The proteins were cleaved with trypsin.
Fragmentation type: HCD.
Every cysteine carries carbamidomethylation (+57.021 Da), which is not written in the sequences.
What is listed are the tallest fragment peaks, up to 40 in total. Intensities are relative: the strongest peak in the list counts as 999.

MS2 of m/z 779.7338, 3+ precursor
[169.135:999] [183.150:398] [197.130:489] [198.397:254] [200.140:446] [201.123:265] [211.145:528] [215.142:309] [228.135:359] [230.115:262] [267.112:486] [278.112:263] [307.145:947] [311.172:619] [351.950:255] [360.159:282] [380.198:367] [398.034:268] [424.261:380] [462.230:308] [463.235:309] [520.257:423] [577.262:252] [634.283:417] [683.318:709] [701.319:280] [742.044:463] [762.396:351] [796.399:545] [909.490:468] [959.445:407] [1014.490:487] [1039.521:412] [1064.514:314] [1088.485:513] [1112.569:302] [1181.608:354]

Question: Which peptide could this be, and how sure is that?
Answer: IPVNIEENFDKELLYNVCK (high, 99%)

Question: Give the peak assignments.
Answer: y2+ 307.15 | y4+ 520.26 | y5+ 683.32 | y6+ 796.40 | y7+ 909.49 | y16++ 1014.49 | y18++ 1112.57 | y18+++ 742.04 | b2+ 211.15 | b4+ 424.26 | b9-NH3+ 1039.52 | b13-H2O++ 762.40 | a2+ 183.15 | internal-PVN 311.17